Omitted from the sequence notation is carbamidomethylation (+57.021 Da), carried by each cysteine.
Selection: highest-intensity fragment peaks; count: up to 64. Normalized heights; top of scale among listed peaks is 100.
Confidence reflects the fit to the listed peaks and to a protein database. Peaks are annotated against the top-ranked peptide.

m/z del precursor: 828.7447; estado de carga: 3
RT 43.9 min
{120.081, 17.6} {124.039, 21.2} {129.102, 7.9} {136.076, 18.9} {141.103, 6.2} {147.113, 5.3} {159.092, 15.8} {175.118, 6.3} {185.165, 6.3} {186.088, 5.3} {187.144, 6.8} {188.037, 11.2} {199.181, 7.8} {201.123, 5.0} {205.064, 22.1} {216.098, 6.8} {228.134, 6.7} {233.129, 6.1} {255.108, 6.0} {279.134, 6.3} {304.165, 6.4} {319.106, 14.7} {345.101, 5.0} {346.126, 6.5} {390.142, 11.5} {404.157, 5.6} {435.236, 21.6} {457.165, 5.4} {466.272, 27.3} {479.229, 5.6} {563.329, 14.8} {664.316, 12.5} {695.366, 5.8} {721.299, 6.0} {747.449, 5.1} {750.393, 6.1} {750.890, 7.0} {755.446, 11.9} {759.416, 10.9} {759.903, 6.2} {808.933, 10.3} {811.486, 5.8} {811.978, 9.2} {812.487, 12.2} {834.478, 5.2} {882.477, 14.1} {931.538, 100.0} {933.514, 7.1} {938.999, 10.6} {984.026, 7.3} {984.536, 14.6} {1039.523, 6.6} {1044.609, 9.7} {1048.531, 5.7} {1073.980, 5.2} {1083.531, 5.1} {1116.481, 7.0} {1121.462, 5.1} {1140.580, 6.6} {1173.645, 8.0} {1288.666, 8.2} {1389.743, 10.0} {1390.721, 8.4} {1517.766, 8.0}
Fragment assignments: y1 +R at 175.12; y3 +PY at 435.24; y4 +K at 563.33; y6 +AI at 747.45; y7 +S at 834.48; y8 +P at 931.54; y8^2+ at 466.27; y9 +I at 1044.61; y10 +E at 1173.65; y11 +D at 1288.67; y12 +T at 1389.74; y12^2+ at 695.37; y13 +Q at 1517.77; y13^2+ at 759.42; y14^2+ +V at 808.93; y15^2+ +F at 882.48; y16^2+ +L at 939.00; y19^2+ +NAW[Dioxidation] at 1140.58; b2 +GM[Oxidation] at 205.06; b3 +N at 319.11; b4 +A at 390.14; b6 +W[Dioxidation]L at 721.30; y13-H2O^2+ at 750.39; y13-NH3^2+ at 750.89; y17-NH3^2+ at 1039.52; b3-CH4SO at 255.11; internal-NA at 186.09; internal-VQ at 228.13; internal-TDE at 346.13; internal-NAW[Dioxidation] at 404.16; internal-W[Dioxidation]LF at 479.23; immonium F at 120.08; immonium Y at 136.08; immonium W at 159.09
Peptide candidates:
- GM[Oxidation]NAW[Dioxidation]LFVQTDEIPSAIKPYR, 0.90
Mods: oxidation on M2 and dioxidation on W5; Chemical formula: C112H170N28O34S; Calculated mass: 2483.2155 Da; Precursor mass error: -1.3 ppm; Share of listed intensity explained: 65%; Order not fixed by the main ion series: G1-M2, A16-I17, P19-Y20

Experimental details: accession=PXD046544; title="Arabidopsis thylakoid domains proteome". The sample was prepared from Arabidopsis thaliana. Experimental condition: strain: Col-0; genotype: wild type; material: thylakoid stroma lamellae fraction. The digest was prepared with trypsin. Fragment spectra were generated by HCD and measured on Q Exactive.